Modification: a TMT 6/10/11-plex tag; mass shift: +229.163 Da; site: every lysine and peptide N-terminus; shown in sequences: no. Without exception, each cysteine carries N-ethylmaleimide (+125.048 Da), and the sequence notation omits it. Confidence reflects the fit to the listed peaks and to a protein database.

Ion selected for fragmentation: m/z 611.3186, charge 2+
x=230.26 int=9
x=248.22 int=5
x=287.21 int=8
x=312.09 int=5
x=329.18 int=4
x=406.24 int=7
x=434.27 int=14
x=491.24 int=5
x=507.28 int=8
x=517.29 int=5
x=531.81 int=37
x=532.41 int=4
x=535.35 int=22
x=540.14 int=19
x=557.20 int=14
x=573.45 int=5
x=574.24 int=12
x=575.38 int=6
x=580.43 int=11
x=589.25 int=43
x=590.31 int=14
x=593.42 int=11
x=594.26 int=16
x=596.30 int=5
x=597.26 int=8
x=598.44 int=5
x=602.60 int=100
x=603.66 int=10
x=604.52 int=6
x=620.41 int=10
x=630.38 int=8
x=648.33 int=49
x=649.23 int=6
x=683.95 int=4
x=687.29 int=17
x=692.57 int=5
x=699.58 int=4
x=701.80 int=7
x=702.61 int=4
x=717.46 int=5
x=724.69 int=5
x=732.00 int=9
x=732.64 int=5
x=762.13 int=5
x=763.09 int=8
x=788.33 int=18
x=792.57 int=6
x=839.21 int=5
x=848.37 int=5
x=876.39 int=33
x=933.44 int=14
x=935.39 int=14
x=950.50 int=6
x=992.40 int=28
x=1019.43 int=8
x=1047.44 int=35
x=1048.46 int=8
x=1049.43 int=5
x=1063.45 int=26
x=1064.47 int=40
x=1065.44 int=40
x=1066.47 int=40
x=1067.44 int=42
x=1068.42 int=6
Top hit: GFTICGNR (secure)
Modified residues: only the fixed ones
Monoisotopic mass: 1220.6175 Da
Error: +4.2 ppm
Cleavages seen: 7 of 7
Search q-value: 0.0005
Protein: NADH dehydrogenase [ubiquinone] 1 alpha subcomplex assembly factor 3 (Ndufaf3, Q9JKL4)
Location: 68-75
Species: Mus musculus
Precursor neutral mass: 1220.623 Da
Annotation:
b1 287.21
y3-NH3 329.18
a2 406.24
b2 434.27
a3 507.28
b3-H2O 517.29
b3 535.35
y4-NH3 557.20
y4 574.24
precursor-H2O++ 602.60
a4 620.41
b4-H2O 630.38
b4 648.33
b4 13C 649.23
y5 687.29
y6 788.33
b5 876.39
b6 933.44
y7 935.39
b7 1047.44
b7 13C 1048.46

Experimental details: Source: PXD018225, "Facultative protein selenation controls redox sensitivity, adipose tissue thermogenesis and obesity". The specimen is from Mus musculus. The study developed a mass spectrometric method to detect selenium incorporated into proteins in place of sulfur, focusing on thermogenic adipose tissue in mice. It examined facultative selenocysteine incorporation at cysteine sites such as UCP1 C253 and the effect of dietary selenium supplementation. Proteolysis: trypsin. Spectra were recorded on LTQ Orbitrap Velos using CID fragmentation. Fragment m/z values are accurate only to about 0.5.